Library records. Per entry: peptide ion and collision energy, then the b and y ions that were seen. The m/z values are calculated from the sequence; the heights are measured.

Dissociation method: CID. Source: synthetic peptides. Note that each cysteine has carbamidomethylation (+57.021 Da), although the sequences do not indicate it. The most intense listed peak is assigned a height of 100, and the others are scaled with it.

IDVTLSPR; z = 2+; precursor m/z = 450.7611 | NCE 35
• x: 175.119 int: 4 label: y1+
• x: 229.118 int: 42 label: b2+
• x: 272.172 int: 15 label: y2+
• x: 328.187 int: 32 label: b3+
• x: 336.706 int: 19 label: y6++
• x: 359.204 int: 90 label: y3+
• x: 429.234 int: 28 label: b4+
• x: 472.288 int: 63 label: y4+
• x: 542.318 int: 34 label: b5+
• x: 573.336 int: 100 label: y5+
• x: 629.350 int: 5 label: b6+
• x: 672.404 int: 98 label: y6+
• x: 787.431 int: 14 label: y7+

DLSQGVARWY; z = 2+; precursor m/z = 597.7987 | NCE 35
• x: 182.081 int: 11 label: y1+
• x: 229.118 int: 14 label: b2+
• x: 316.150 int: 8 label: b3+
• x: 368.160 int: 55 label: y2+
• x: 414.222 int: 21 label: b8++
• x: 440.227 int: 8 label: y7++
• x: 444.209 int: 7 label: b4+
• x: 483.743 int: 61 label: y8++
• x: 501.230 int: 10 label: b5+
• x: 507.262 int: 64 label: b9++
• x: 524.262 int: 44 label: y3+
• x: 540.285 int: 6 label: y9++
• x: 671.336 int: 22 label: b7+
• x: 694.367 int: 13 label: y5+
• x: 751.389 int: 53 label: y6+
• x: 827.437 int: 100 label: b8+
• x: 879.447 int: 15 label: y7+
• x: 966.479 int: 17 label: y8+
• x: 1013.516 int: 40 label: b9+

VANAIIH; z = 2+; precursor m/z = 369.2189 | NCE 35
• x: 156.077 int: 4 label: y1+
• x: 171.113 int: 38 label: b2+
• x: 269.161 int: 5 label: y2+
• x: 284.166 int: 5 label: y5++
• x: 285.156 int: 8 label: b3+
• x: 319.685 int: 1 label: y6++
• x: 356.193 int: 8 label: b4+
• x: 382.245 int: 12 label: y3+
• x: 453.282 int: 14 label: y4+
• x: 469.277 int: 3 label: b5+
• x: 567.325 int: 100 label: y5+
• x: 582.361 int: 1 label: b6+
• x: 638.362 int: 17 label: y6+

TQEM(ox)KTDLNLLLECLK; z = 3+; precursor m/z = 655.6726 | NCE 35
• x: 230.114 int: 6 label: b2+
• x: 260.197 int: 2 label: y2+
• x: 331.681 int: 2 label: y5++
• x: 359.156 int: 4 label: b3+
• x: 388.223 int: 4 label: y6++
• x: 420.228 int: 15 label: y3+
• x: 425.684 int: 2 label: b7++
• x: 444.765 int: 3 label: y7++
• x: 482.226 int: 4 label: b8++
• x: 501.786 int: 4 label: y8++
• x: 506.192 int: 6 label: b4+
• x: 539.248 int: 27 label: b9++
• x: 549.270 int: 48 label: y4+
• x: 558.328 int: 2 label: y9++
• x: 595.790 int: 100 label: b10++
• x: 615.842 int: 2 label: y10++
• x: 634.286 int: 20 label: b5+
• x: 662.354 int: 82 label: y5+
• x: 708.874 int: 26 label: b12++
• x: 730.413 int: 3 label: y12++
• x: 735.334 int: 2 label: b6+
• x: 773.395 int: 12 label: b13++
• x: 775.438 int: 83 label: y6+
• x: 803.931 int: 7 label: y13++
• x: 850.361 int: 5 label: b7+
• x: 853.410 int: 6 label: b14++
• x: 868.452 int: 50 label: y14++
• x: 888.522 int: 18 label: y7+
• x: 909.952 int: 15 label: b15++
• x: 963.445 int: 9 label: b8+
• x: 1002.565 int: 9 label: y8+
• x: 1077.488 int: 5 label: b9+
• x: 1190.572 int: 3 label: b10+

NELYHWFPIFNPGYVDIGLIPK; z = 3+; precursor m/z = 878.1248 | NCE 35
• x: 357.250 int: 7 label: y3+
• x: 470.334 int: 3 label: y4+
• x: 527.355 int: 8 label: y5+
• x: 544.253 int: 4 label: b8++
• x: 586.340 int: 76 label: y11++
• x: 600.795 int: 4 label: b9++
• x: 640.439 int: 8 label: y6+
• x: 643.361 int: 16 label: y12++
• x: 657.299 int: 5 label: b5+
• x: 674.330 int: 13 label: b10++
• x: 716.895 int: 4 label: y13++
• x: 731.351 int: 20 label: b11++
• x: 755.466 int: 24 label: y7+
• x: 779.878 int: 6 label: b12++
• x: 808.388 int: 11 label: b13++
• x: 821.964 int: 18 label: y15++
• x: 843.378 int: 4 label: b6+
• x: 854.535 int: 36 label: y8+
• x: 889.920 int: 22 label: b14++
• x: 895.498 int: 3 label: y16++
• x: 939.454 int: 21 label: b15++
• x: 988.538 int: 6 label: y17++
• x: 990.447 int: 25 label: b7+
• x: 996.968 int: 9 label: b16++
• x: 1017.598 int: 18 label: y9+
• x: 1053.510 int: 14 label: b17++
• x: 1057.067 int: 3 label: y18++
• x: 1074.619 int: 13 label: y10+
• x: 1082.020 int: 13 label: b18++
• x: 1087.500 int: 2 label: b8+
• x: 1138.599 int: 36 label: y19++
• x: 1171.672 int: 50 label: y11+
• x: 1195.141 int: 100 label: y20++
• x: 1200.584 int: 18 label: b9+
• x: 1243.631 int: 3 label: b21++
• x: 1285.715 int: 8 label: y12+
• x: 1347.652 int: 11 label: b10+
• x: 1432.783 int: 2 label: y13+
• x: 1461.695 int: 21 label: b11+

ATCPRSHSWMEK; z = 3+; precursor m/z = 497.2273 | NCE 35
• x: 173.092 int: 5 label: b2+
• x: 333.123 int: 2 label: b3+
• x: 340.657 int: 1 label: y5++
• x: 405.687 int: 6 label: b7++
• x: 407.196 int: 2 label: y3+
• x: 449.203 int: 3 label: b8++
• x: 452.703 int: 1 label: y7++
• x: 530.753 int: 1 label: y8++
• x: 542.243 int: 2 label: b9++
• x: 579.280 int: 47 label: y9++
• x: 586.277 int: 1 label: b5+
• x: 593.275 int: 3 label: y4+
• x: 607.763 int: 3 label: b10++
• x: 659.295 int: 100 label: y10++
• x: 672.285 int: 17 label: b11++
• x: 673.309 int: 3 label: b6+
• x: 680.307 int: 10 label: y5+
• x: 709.819 int: 16 label: y11++

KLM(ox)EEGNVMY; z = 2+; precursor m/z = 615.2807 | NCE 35
• x: 182.081 int: 8 label: y1+
• x: 313.122 int: 37 label: y2+
• x: 389.222 int: 4 label: b3+
• x: 412.190 int: 3 label: y3+
• x: 459.223 int: 28 label: b8++
• x: 518.264 int: 4 label: b4+
• x: 524.744 int: 69 label: b9++
• x: 526.233 int: 2 label: y4+
• x: 583.254 int: 6 label: y5+
• x: 647.307 int: 5 label: b5+
• x: 704.328 int: 1 label: b6+
• x: 712.297 int: 2 label: y6+
• x: 818.371 int: 9 label: b7+
• x: 841.340 int: 4 label: y7+
• x: 917.440 int: 100 label: b8+
• x: 1048.480 int: 48 label: b9+

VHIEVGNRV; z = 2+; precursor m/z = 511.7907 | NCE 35
• x: 223.130 int: 1 label: y4++
• x: 237.135 int: 63 label: b2+
• x: 350.219 int: 39 label: b3+
• x: 388.230 int: 4 label: y3+
• x: 445.252 int: 30 label: y4+
• x: 453.251 int: 22 label: b8++
• x: 462.257 int: 60 label: y8++
• x: 479.261 int: 13 label: b4+
• x: 544.320 int: 21 label: y5+
• x: 578.330 int: 15 label: b5+
• x: 635.351 int: 2 label: b6+
• x: 673.363 int: 56 label: y6+
• x: 786.447 int: 100 label: y7+

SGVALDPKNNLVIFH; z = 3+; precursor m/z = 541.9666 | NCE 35
• x: 156.077 int: 4 label: y1+
• x: 244.129 int: 12 label: b3+
• x: 258.152 int: 2 label: y4++
• x: 303.145 int: 9 label: y2+
• x: 314.694 int: 2 label: y5++
• x: 315.166 int: 10 label: b4+
• x: 371.716 int: 2 label: y6++
• x: 384.716 int: 2 label: b8++
• x: 416.229 int: 17 label: y3+
• x: 428.250 int: 17 label: b5+
• x: 428.737 int: 9 label: y7++
• x: 441.738 int: 4 label: b9++
• x: 492.785 int: 10 label: y8++
• x: 498.759 int: 21 label: b10++
• x: 515.298 int: 57 label: y4+
• x: 555.301 int: 35 label: b11++
• x: 598.825 int: 16 label: y10++
• x: 604.835 int: 11 label: b12++
• x: 628.382 int: 6 label: y5+
• x: 640.330 int: 5 label: b7+
• x: 655.367 int: 58 label: y11++
• x: 661.377 int: 5 label: b13++
• x: 690.885 int: 100 label: y12++
• x: 734.912 int: 5 label: b14++
• x: 740.420 int: 12 label: y13++
• x: 742.425 int: 5 label: y6+
• x: 768.425 int: 3 label: b8+
• x: 856.468 int: 6 label: y7+
• x: 882.468 int: 2 label: b9+
• x: 996.511 int: 3 label: b10+

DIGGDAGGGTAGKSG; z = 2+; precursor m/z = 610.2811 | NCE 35
• x: 229.118 int: 20 label: b2+
• x: 286.140 int: 5 label: b3+
• x: 291.166 int: 7 label: y3+
• x: 343.161 int: 6 label: b4+
• x: 348.188 int: 29 label: y4+
• x: 419.225 int: 19 label: y5+
• x: 458.188 int: 21 label: b5+
• x: 467.715 int: 2 label: y12++
• x: 496.226 int: 97 label: y13++
• x: 520.273 int: 20 label: y6+
• x: 529.225 int: 70 label: b6+
• x: 552.768 int: 7 label: y14++
• x: 572.765 int: 70 label: b14++
• x: 577.294 int: 12 label: y7+
• x: 586.247 int: 13 label: b7+
• x: 634.315 int: 17 label: y8+
• x: 643.268 int: 8 label: b8+
• x: 691.337 int: 51 label: y9+
• x: 700.290 int: 5 label: b9+
• x: 762.374 int: 31 label: y10+
• x: 801.337 int: 16 label: b10+
• x: 872.374 int: 33 label: b11+
• x: 877.401 int: 11 label: y11+
• x: 929.396 int: 18 label: b12+
• x: 934.422 int: 18 label: y12+
• x: 991.444 int: 100 label: y13+
• x: 1057.491 int: 39 label: b13+

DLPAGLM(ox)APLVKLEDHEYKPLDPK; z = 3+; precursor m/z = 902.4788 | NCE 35
• x: 454.230 int: 1 label: b5+
• x: 563.798 int: 5 label: y9++
• x: 569.329 int: 3 label: y5+
• x: 697.424 int: 1 label: y6+
• x: 714.349 int: 1 label: b7+
• x: 785.386 int: 4 label: b8+
• x: 806.422 int: 8 label: y13++
• x: 858.953 int: 3 label: b16++
• x: 860.488 int: 8 label: y7+
• x: 882.439 int: 5 label: b9+
• x: 923.474 int: 1 label: b17++
• x: 961.025 int: 6 label: y16++
• x: 989.530 int: 1 label: y8+
• x: 996.544 int: 8 label: y17++
• x: 1005.006 int: 4 label: b18++
• x: 1069.054 int: 9 label: b19++
• x: 1070.061 int: 18 label: y18++
• x: 1117.580 int: 51 label: b20++
• x: 1126.589 int: 9 label: y9+
• x: 1155.114 int: 10 label: y20++
• x: 1174.122 int: 6 label: b21++
• x: 1190.633 int: 6 label: y21++
• x: 1222.686 int: 9 label: b12+
• x: 1231.635 int: 100 label: b22++
• x: 1239.159 int: 13 label: y22++
• x: 1241.616 int: 1 label: y10+
• x: 1579.840 int: 1 label: b15+